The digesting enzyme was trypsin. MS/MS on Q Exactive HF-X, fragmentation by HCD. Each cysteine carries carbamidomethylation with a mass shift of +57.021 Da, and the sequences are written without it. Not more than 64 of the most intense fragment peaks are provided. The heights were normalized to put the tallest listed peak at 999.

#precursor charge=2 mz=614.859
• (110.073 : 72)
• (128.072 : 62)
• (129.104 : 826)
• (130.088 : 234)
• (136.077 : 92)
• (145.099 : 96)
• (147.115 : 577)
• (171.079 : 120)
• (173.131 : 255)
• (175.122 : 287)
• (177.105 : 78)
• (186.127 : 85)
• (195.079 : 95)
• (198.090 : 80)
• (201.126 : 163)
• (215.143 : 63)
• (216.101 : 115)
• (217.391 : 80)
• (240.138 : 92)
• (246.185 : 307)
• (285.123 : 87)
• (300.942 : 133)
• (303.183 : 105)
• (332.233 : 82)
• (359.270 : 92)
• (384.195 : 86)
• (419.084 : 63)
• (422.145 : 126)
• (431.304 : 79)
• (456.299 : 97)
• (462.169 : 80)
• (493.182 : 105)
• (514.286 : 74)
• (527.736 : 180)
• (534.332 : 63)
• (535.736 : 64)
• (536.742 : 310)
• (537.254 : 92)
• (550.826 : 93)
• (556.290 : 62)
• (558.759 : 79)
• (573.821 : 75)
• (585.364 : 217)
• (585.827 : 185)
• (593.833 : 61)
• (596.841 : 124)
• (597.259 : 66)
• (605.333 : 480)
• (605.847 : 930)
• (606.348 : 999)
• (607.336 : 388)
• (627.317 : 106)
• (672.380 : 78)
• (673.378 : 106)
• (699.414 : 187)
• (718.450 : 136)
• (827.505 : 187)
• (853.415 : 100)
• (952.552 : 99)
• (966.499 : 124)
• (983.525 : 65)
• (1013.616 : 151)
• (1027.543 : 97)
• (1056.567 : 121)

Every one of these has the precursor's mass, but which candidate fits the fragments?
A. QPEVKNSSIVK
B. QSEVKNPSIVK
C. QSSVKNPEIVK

The answer is QSSVKNPEIVK, option C. The counts of b and y ions that match are 5 for A, 7 for B and 10 for C.

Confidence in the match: almost certain, 99%
Annotated peaks:
147.115	y1
246.185	y2
359.270	y3
585.364	y5
699.414	y6
827.505	y7
1013.616	y9
550.826	y10 2+
216.101	b2
983.525	b9
129.104	y1-H2O
130.088	y1-NH3
198.090	b2-H2O
285.123	b3-H2O
384.195	b4-H2O
627.317	b6-NH3
853.415	b8-NH3
966.499	b9-NH3
605.847	parent-H2O 2+
606.348	parent-NH3 2+